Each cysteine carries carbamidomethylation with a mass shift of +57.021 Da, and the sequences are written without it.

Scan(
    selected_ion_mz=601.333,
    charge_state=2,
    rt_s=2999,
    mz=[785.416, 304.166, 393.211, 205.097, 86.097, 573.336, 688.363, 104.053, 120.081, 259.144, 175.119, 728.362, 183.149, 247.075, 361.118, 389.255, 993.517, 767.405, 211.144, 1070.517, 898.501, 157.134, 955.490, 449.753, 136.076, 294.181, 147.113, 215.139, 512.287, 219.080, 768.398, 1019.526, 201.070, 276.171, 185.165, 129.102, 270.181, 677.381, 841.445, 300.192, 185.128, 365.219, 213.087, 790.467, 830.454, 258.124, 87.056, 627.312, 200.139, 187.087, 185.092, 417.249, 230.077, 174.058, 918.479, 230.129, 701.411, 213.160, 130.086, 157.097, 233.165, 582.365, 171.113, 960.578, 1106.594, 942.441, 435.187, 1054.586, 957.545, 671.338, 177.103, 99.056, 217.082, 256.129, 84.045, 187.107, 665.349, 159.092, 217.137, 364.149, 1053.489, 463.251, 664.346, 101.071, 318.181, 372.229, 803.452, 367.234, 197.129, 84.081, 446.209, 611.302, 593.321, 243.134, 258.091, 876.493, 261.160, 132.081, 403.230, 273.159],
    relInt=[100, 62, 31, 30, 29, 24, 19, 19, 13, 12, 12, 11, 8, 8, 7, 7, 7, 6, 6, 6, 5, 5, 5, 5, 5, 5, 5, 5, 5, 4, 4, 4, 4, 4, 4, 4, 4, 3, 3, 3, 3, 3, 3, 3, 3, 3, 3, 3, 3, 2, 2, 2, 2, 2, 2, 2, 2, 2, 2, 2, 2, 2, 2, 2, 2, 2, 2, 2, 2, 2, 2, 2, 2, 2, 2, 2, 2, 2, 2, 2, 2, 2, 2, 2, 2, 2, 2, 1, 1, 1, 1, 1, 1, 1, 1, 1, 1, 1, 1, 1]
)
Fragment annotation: 175.119 (y1); 403.230 (y3); 573.336 (y5); 688.363 (y6); 785.416 (y7); 393.211 (y7^2+); 449.753 (y8^2+); 1054.586 (y10); 205.097 (b2); 304.166 (b3); 417.249 (b4); 898.501 (b9); 671.338 (y6-17); 767.405 (y7-18); 187.087 (b2-18); 177.103 (a2); 276.171 (a3); 389.255 (a4); 129.102 (int(GV-28)); 157.097 (int(GV)); 171.113 (int(GL)); 183.149 (int(LP-28)); 185.092 (int(PN[Deamidated]-28)); 185.165 (int(VL-28)); 211.144 (int(LP)); 213.087 (int(PN[Deamidated])); 213.160 (int(VL)); 270.181 (int(GVL)); 367.234 (int(GVLP)); 611.302 (int(PN[Deamidated]GLVE)); 84.045 (immonium E-18); 86.097 (immonium L/I); 120.081 (immonium F)
Peptide call: FGVLPN[Deamidated]GLVER [near certain, 99%]
Modifications: deamidation on N6; Share of listed intensity explained: 65%; Bonds covered: 9 of 10; Protein's organism: Synechocystis sp.; Observed mass: 1200.651 Da; Residues whose order the peaks leave open: G7-L8

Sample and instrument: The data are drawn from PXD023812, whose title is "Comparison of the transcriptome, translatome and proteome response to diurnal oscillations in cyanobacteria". Sample species: Synechocystis sp. PCC 6803 substr. GT-I. Conditions of this sample: strain: PCC 6803 substrain GT-I; material: cells; medium: BG-11; setting: turbidostat photobioreactor, artificial day-night light regime, 7% CO2. Proteolysis: trypsin. The instrument was Q Exactive HF, and the fragmentation method was HCD.